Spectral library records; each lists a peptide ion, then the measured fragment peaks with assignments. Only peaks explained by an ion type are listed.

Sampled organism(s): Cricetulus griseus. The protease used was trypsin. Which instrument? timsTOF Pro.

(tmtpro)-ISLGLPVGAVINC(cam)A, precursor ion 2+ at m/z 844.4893
169.135	35	int. PV-28
197.130	9	int. PV
228.133	3	int. IN
250.087	4	y2
254.151	9	int. PVG
275.080	3	int. NC(cam)
325.186	5	int. PVGA
364.129	6	y3
390.302	3	a1
418.300	5	b1
424.255	4	int. PVGAV
477.217	3	y4
505.327	5	b2
618.413	7	b3
675.435	26	b4
760.525	12	a5
788.518	100	b5
885.572	14	b6
900.465	6	y9
984.641	21	b7
1041.666	26	b8
1112.698	27	b9
1211.769	10	b10
1598.909	8	b13
Estimated confidence: 0.99

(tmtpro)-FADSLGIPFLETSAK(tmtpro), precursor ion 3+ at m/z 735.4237
120.083	26	imm. F
358.212	5	int. IPF
451.320	20	y1
487.253	9	int. PFLE
522.356	17	y2
609.388	30	y3
638.345	22	b3
707.368	11	b4-18
710.433	34	y4
725.377	36	b4
810.469	6	a5
821.461	8	y5-18
838.463	15	b5
839.473	32	y5
895.483	100	b6
952.564	6	y6
980.571	12	a7
1008.565	34	b7
Estimated confidence: 0.99

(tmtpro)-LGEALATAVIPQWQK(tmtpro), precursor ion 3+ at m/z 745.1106
305.216	9	whole tag
451.319	32	y1
562.349	9	y2-17
579.377	35	y2
604.364	27	b3
675.397	100	b4
765.455	31	y3
788.483	40	b5
859.516	13	b6
960.568	16	b7
990.566	37	y5
1031.603	18	b8
Estimated confidence: 0.99